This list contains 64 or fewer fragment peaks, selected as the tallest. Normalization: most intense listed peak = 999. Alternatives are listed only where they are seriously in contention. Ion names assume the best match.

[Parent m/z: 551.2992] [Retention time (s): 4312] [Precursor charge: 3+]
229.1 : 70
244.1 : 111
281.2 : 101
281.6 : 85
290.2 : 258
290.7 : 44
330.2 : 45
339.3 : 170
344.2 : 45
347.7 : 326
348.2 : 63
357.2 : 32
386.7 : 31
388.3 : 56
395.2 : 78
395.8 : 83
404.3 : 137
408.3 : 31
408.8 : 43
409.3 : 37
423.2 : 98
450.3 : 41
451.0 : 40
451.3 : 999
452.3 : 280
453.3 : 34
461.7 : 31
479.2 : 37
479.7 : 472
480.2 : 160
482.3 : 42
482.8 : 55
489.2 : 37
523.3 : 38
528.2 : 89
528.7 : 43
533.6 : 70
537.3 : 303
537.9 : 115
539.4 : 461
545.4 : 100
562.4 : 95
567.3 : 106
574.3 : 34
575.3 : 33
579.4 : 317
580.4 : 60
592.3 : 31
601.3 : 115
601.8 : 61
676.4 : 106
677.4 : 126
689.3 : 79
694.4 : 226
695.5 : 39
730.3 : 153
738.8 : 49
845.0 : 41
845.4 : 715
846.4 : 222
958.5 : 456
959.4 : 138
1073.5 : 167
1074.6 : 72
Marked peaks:
290.2: y(2)²⁺
347.7: y(3)²⁺
404.3: y(4)²⁺
423.2: b(4)²⁺
451.3: y(1)
461.7: y(5)²⁺
479.7: b(5)²⁺
528.2: b(6)-H2O²⁺
537.3: b(6)²⁺
539.4: a(2)
545.4: p-H2O³⁺
562.4: y(2)-NH3
567.3: b(2)
579.4: y(2)
580.4: y(2) 13C
601.3: b(7)²⁺ or y(7)²⁺
676.4: y(3)-H2O
677.4: y(3)-NH3
694.4: y(3)
695.5: y(3) 13C
730.3: b(3)
845.4: b(4)
846.4: b(4) 13C
958.5: b(5)
959.4: b(5) 13C
1073.5: b(6)
1074.6: b(6) 13C
Top hit: (tmtpro)-FDYDLDQK(tmtpro) (prob. 99%)
Chemical formula: C63[13C]14H116N12[15N]4O23
Monoisotopic mass: 1650.8750 Da
Precursor error: +0.4 ppm
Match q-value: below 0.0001
Protein's organism: Streptomyces formicae
Measured neutral mass: 1650.876 Da

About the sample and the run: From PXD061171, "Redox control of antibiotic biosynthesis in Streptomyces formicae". Organism(s): Streptomyces formicae. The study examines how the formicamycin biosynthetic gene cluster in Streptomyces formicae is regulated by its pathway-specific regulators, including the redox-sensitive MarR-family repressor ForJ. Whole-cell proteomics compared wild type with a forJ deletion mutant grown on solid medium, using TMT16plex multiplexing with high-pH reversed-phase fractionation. The sample: material: whole-cell biomass; medium: SFM agar; time: 5 days growth. Digestion enzyme: trypsin. Tandem mass spectra were obtained on Orbitrap Eclipse by means of CID fragmentation. Fragments were measured at unit resolution, so match them within 0.5 m/z.